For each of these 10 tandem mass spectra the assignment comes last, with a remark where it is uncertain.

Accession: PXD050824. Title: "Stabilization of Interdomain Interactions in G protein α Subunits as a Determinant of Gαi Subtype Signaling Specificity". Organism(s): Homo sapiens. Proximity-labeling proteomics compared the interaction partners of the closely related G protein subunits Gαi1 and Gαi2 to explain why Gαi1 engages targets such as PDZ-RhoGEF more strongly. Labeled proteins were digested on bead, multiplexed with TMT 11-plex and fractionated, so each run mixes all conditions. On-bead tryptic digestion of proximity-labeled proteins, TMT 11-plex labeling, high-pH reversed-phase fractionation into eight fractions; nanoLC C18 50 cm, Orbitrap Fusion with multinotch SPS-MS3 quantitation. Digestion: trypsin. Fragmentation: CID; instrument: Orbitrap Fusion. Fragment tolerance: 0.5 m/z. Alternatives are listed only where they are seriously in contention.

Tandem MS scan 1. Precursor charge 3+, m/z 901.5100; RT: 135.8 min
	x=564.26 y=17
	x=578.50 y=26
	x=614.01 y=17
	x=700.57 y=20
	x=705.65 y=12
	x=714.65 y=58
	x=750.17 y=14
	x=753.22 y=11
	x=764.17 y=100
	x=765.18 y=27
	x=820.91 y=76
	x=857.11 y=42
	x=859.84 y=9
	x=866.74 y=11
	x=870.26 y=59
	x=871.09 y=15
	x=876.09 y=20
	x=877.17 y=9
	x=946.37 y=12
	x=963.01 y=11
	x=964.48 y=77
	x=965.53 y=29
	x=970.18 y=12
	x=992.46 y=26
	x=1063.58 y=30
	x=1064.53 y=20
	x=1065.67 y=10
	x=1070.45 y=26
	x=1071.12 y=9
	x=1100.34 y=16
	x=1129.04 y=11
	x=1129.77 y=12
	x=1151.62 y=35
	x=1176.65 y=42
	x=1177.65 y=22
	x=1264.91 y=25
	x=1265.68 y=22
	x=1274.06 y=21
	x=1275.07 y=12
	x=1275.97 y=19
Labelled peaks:
| m/z | ion |
|---|---|
| 764.17 | b11(2+) |
| 964.48 | y8 |
| 820.91 | b12(2+) |
| 870.26 | b13(2+) |
| 714.65 | b10(2+) |
| 1176.65 | y10 |
| 1063.58 | y9 |
| 965.53 | y8 isotope |
| 1070.45 | b17(2+) |
| 578.50 | b7(2+) |
| 1264.91 | b20(2+) |
| 1177.65 | y10 isotope |
| 1064.53 | y9 isotope |
| 700.57 | b2 |
| 564.26 | y4 |
| 614.01 | b8(2+) |
| 705.65 | b10-H2O(2+) |
| 963.01 | b15(2+) |
Top candidate: (+229.16)-K(+229.16)IPTGAEASNVLVGEVDFLER
Conf.: confident
Modifications: a TMT 6/10/11-plex tag on the N-terminus and a TMT 6/10/11-plex tag on K1 | Chemical formula: C115[13C]8H202N28[15N]2O37 | Precursor mass error: +0.9 ppm | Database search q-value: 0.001 | Protein match: Sodium bicarbonate cotransporter 3 (SLC4A7, Q9Y6M7) | Species: Homo sapiens | Residues the ladder does not order: K1-I2, P3-E7, S9-N10, G14-E15, V16-D17, F18-E20

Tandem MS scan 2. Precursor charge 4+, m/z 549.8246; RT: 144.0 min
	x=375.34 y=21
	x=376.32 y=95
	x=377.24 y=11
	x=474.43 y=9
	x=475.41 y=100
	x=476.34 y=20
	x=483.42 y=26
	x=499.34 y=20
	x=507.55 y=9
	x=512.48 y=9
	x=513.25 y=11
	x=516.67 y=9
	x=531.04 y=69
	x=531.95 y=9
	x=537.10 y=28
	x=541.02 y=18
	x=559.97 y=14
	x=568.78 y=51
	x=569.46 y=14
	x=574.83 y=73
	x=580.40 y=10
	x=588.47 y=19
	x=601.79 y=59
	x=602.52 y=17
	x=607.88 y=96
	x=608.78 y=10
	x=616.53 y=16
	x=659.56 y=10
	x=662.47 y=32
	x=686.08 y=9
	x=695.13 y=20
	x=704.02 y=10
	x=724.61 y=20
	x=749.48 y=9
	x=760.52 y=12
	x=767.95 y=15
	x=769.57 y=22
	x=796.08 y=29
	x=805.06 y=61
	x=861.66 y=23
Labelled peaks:
| m/z | ion |
|---|---|
| 475.41 | y2 |
| 376.32 | y1 |
| 531.04 | b8-H2O(2+) |
| 805.06 | b13(2+) |
| 662.47 | b4 |
| 796.08 | b13-H2O(2+) |
| 861.66 | b14(2+) |
| 769.57 | b12(2+) |
| 724.61 | y11(2+) |
| 499.34 | b3 |
| 476.34 | y2 isotope |
| 588.47 | y3 |
| 616.53 | y9(2+) |
| 767.95 | y12(2+) |
| 559.97 | y8(2+) |
| 377.24 | y1 isotope |
| 659.56 | y4 |
| 704.02 | b11(2+) |
| 749.48 | b5 |
Top candidate: (+229.16)-AVVYSN(+0.98)TIQSIMAIVK(+229.16)
Conf.: fairly confident
Modifications: a TMT 6/10/11-plex tag on the N-terminus, deamidation on N6 and a TMT 6/10/11-plex tag on K16 | Chemical formula: C94[13C]8H172N20[15N]2O28S | Precursor mass error: +2.4 ppm | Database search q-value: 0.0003 | Protein match: Guanine nucleotide-binding protein G(i) subunit alpha-2 (GNAI2, P04899) | Species: Homo sapiens | Residues the ladder does not order: A1-V3, N6-T7, Q9-I11

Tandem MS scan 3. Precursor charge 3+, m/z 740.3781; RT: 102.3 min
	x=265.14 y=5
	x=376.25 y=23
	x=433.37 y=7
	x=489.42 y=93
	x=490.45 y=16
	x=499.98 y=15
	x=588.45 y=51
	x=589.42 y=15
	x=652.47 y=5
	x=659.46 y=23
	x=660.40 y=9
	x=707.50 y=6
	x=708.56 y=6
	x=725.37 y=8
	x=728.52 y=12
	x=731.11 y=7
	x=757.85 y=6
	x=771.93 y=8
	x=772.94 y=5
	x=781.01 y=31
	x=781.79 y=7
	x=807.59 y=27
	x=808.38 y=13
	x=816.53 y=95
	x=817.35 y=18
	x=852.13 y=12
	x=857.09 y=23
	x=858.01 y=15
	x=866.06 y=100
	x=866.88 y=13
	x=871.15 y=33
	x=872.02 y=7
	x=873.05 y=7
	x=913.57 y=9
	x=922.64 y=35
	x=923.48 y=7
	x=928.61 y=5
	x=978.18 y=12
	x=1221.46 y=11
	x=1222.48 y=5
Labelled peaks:
| m/z | ion |
|---|---|
| 866.06 | b15(2+) |
| 816.53 | b14(2+) |
| 489.42 | y2 or b8(2+) |
| 588.45 | y3 |
| 922.64 | b16(2+) |
| 871.15 | y13(2+) |
| 781.01 | b13(2+) |
| 807.59 | b14-H2O(2+) |
| 857.09 | b15-H2O(2+) |
| 659.46 | y4 |
| 376.25 | y1 |
| 499.98 | y7(2+) |
| 589.42 | y3 isotope |
| 978.18 | y15(2+) |
| 1221.46 | b10 |
| 660.40 | y4 isotope |
| 913.57 | b16-H2O(2+) |
| 771.93 | b13-H2O(2+) |
| 928.61 | y14(2+) |
| 652.47 | y15(3+) |
| 1222.48 | b10 isotope |
| 265.14 | b2 |
Top candidate: TYVDPHTYEDPNQAVLK(+229.16)
Conf.: confident
Modifications: a TMT 6/10/11-plex tag on K17 | Chemical formula: C97[13C]4H152N23[15N]O32 | Precursor mass error: +0.7 ppm | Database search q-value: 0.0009 | Protein match: Ephrin type-A receptor 2 (EPHA2, P29317) | Species: Homo sapiens | Residues the ladder does not order: T1-Y2, P5-D10, P11-Q13

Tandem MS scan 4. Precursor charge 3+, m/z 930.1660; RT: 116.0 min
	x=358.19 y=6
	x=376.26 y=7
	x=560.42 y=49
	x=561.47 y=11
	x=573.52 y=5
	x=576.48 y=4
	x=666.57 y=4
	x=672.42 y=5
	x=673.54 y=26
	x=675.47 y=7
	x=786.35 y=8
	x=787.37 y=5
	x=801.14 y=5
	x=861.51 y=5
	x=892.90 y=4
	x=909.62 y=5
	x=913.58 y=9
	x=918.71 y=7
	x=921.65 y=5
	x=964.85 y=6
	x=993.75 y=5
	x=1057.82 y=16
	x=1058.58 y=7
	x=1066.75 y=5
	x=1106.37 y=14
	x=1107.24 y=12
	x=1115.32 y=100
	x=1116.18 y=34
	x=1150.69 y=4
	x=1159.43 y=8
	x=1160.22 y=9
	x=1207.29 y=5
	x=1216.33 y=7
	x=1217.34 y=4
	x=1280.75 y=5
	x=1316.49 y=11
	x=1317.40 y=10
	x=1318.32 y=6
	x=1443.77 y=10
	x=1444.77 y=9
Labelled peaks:
| m/z | ion |
|---|---|
| 1115.32 | b18(2+) |
| 560.42 | y3 |
| 673.54 | y10(2+) |
| 1057.82 | b17(2+) |
| 1106.37 | b18-H2O(2+) or b18-NH3(2+) |
| 561.47 | y3 isotope |
| 1443.77 | b11 |
| 1444.77 | b11 isotope |
| 913.58 | b6 |
| 1216.33 | y20(2+) |
| 675.47 | y4 |
| 376.26 | y1 |
| 861.51 | y6 |
| 672.42 | b4 |
| 573.52 | y8(2+) |
Top candidate: (+229.16)-QISNLQQSISDAEQRGEN(+0.98)ALK(+229.16)
Conf.: confident
Modifications: a TMT 6/10/11-plex tag on the N-terminus, deamidation on N18 and a TMT 6/10/11-plex tag on K21 | Chemical formula: C111[13C]8H200N32[15N]2O42 | Precursor mass error: -0.2 ppm | Protein match: Keratin, type II cytoskeletal 1 (KRT1, P04264) | Species: Homo sapiens | Residues the ladder does not order: I2-N4, L5-Q6, Q7-D11, A12-E13, Q14-R15, G16-E17, A19-L20

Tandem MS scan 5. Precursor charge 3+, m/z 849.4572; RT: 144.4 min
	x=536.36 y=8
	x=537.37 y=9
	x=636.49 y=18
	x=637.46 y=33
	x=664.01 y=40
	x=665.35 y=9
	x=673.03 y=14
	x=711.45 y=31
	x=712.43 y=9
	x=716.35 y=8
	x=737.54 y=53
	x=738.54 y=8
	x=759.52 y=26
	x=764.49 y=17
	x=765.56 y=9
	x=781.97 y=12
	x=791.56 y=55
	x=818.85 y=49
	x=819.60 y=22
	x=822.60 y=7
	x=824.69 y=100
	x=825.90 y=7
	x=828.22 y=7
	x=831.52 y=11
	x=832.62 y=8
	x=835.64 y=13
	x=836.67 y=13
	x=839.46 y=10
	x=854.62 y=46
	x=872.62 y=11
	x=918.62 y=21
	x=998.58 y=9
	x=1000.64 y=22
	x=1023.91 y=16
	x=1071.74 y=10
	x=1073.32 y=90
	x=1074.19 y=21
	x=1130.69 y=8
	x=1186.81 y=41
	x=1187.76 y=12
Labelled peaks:
| m/z | ion |
|---|---|
| 1073.32 | b18(2+) |
| 737.54 | b12(2+) |
| 818.85 | b13(2+) |
| 854.62 | b14(2+) or b6-H2O |
| 1186.81 | b21(2+) |
| 664.01 | b11-H2O(2+) |
| 711.45 | y8 |
| 759.52 | b5 |
| 1000.64 | b7 |
| 918.62 | b15(2+) |
| 1023.91 | b17(2+) |
| 673.03 | b11(2+) |
| 872.62 | b6 |
| 1071.74 | b8 |
| 839.46 | y9 |
| 712.43 | y8 isotope |
| 822.60 | y9-NH3 |
Top candidate: (+229.16)-EVTTVLQADSAEYAQPLVGGIVG
Conf.: fairly confident
Modifications: a TMT 6/10/11-plex tag on the N-terminus | Chemical formula: C110[13C]4H185N26[15N]O38 | Precursor mass error: +0.8 ppm | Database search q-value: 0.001 | Protein match: Discoidin, CUB and LCCL domain-containing protein 2 (DCBLD2, Q96PD2) | Species: Homo sapiens | Peptide ends: one end was not made by the enzyme | Residues the ladder does not order: E1-V5, D9-A11, P16-L17, G19-I21, V22-G23

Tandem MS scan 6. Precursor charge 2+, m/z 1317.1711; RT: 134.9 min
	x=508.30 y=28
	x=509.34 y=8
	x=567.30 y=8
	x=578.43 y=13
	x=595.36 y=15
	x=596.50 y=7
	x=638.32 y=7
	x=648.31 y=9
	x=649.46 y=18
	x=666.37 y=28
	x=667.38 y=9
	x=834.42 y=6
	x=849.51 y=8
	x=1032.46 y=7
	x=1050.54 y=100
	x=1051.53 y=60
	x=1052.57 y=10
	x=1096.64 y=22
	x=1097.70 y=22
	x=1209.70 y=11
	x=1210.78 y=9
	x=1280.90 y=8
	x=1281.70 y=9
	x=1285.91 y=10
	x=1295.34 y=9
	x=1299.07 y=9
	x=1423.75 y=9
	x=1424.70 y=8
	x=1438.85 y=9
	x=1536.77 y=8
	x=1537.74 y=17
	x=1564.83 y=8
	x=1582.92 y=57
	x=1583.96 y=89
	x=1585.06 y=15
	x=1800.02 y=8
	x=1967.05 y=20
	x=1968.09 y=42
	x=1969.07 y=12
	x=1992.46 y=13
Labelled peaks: no assignments
Top candidate: no confident match

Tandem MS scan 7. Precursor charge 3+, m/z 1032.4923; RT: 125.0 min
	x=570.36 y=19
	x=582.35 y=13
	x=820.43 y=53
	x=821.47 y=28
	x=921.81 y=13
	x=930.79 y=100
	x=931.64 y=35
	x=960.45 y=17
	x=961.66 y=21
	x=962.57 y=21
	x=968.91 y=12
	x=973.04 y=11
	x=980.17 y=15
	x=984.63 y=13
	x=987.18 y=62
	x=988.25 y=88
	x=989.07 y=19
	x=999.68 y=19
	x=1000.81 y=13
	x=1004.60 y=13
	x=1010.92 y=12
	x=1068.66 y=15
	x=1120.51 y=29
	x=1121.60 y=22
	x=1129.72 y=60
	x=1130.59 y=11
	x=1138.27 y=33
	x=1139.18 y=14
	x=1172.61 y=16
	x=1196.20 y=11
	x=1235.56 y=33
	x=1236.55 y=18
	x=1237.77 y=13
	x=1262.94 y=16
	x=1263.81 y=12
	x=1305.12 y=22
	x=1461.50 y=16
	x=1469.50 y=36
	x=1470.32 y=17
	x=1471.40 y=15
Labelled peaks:
| m/z | ion |
|---|---|
| 930.79 | y13(2+) |
| 988.25 | y14(2+) |
| 1129.72 | y17-H2O(2+) |
| 820.43 | b6 |
| 1235.56 | b10 |
| 1138.27 | y17(2+) |
| 1120.51 | b9 |
| 821.47 | b6 isotope |
| 1121.60 | b9 isotope |
| 1305.12 | y20(2+) |
| 962.57 | b14(2+) |
| 1236.55 | b10 isotope |
| 960.45 | y7 |
| 1172.61 | y9 |
| 1461.50 | b22(2+) |
| 1068.66 | b16(2+) |
| 582.35 | y4 |
| 1196.20 | y18(2+) |
Top candidate: (+229.16)-GSLSMDQGDDK(+229.16)SN(+0.98)ELVMSC(+57.02)PYFR
Conf.: leaning
Other possibilities: (+229.16)-GSLSMDQ(+0.98)GDDK(+229.16)SNELVMSC(+57.02)PYFR - doubtful
These differ only in where the modification sits.

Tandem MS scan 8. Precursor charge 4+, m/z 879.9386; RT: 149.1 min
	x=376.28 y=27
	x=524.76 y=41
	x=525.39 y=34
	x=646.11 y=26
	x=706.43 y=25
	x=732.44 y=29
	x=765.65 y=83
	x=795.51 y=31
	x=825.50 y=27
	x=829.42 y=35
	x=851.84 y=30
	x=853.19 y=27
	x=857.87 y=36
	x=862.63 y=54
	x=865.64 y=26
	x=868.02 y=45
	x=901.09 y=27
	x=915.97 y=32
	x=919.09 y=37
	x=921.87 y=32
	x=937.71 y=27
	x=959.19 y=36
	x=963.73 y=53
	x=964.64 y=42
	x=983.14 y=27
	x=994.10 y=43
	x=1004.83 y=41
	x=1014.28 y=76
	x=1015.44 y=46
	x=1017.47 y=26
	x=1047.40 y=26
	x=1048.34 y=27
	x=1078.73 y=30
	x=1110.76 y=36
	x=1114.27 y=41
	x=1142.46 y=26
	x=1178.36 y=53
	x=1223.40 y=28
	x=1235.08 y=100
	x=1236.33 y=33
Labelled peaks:
| m/z | ion |
|---|---|
| 1235.08 | b22(2+) |
| 765.65 | b12(2+) |
| 1014.28 | b17(2+) |
| 1178.36 | b21(2+) |
| 524.76 | y7(2+) |
| 1114.27 | b19(2+) |
| 959.19 | y16(2+) |
| 525.39 | b3 |
| 1078.73 | b18(2+) |
| 376.28 | y1 |
| 901.09 | b15(2+) |
| 1048.34 | y7 |
| 865.64 | b14(2+) |
| 646.11 | y10(2+) |
| 1142.46 | b20(2+) |
| 706.43 | y4 |
Top candidate: (+229.16)-HSADVMSEMAQIAEALLQ(+0.98)AGANPNMQDSK(+229.16)
Conf.: doubtful
Other possibilities: (+229.16)-HSADVMSEMAQ(+0.98)IAEALLQAGANPNMQDSK(+229.16) - doubtful; (+229.16)-HSADVMSEMAQIAEALLQAGANPNMQDSK(+229.16) picked at isotope +1 - doubtful
Protein match: Rabankyrin-5 (ANKFY1, Q9P2R3) | Species: Homo sapiens

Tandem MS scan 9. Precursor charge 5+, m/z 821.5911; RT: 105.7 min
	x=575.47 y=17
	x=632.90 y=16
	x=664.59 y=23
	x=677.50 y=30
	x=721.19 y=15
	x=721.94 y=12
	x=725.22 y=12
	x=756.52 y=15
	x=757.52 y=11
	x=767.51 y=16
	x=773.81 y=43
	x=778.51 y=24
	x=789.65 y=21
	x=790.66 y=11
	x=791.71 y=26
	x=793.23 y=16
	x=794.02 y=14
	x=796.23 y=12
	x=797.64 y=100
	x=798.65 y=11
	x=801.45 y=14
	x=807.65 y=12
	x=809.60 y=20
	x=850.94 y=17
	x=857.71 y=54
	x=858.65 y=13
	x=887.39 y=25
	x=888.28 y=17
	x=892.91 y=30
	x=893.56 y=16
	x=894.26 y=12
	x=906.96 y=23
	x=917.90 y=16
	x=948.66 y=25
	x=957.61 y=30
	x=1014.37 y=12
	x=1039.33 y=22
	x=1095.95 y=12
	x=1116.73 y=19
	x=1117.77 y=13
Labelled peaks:
| m/z | ion |
|---|---|
| 857.71 | y15(2+) |
| 892.91 | y16(2+) |
| 677.50 | y11(2+) |
| 778.51 | y13(2+) |
| 906.96 | b14(2+) |
| 575.47 | b9(2+) |
| 756.52 | y5 |
| 1014.37 | y18(2+) |
| 1095.95 | b17(2+) or y19(2+) |
Top candidate: (+229.16)-NHSGPGPC(+57.02)IC(+57.02)FENLTYNQAASDSGSC(+57.02)GHVPVSPK(+229.16) picked at isotope +1
Conf.: leaning

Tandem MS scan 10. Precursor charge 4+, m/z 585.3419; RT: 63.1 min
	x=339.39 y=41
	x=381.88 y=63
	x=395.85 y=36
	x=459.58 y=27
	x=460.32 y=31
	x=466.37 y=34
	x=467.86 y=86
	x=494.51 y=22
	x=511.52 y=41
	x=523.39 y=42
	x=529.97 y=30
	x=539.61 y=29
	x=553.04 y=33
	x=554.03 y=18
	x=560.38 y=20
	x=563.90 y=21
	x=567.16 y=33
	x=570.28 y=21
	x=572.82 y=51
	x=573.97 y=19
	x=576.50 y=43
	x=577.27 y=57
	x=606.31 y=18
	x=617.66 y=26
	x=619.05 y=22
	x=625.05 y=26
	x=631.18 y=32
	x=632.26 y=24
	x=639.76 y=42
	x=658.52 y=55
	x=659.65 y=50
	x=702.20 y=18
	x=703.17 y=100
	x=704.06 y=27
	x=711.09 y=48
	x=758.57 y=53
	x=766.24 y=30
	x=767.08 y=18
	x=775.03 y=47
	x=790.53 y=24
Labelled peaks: no assignments
Top candidate: no peptide assigned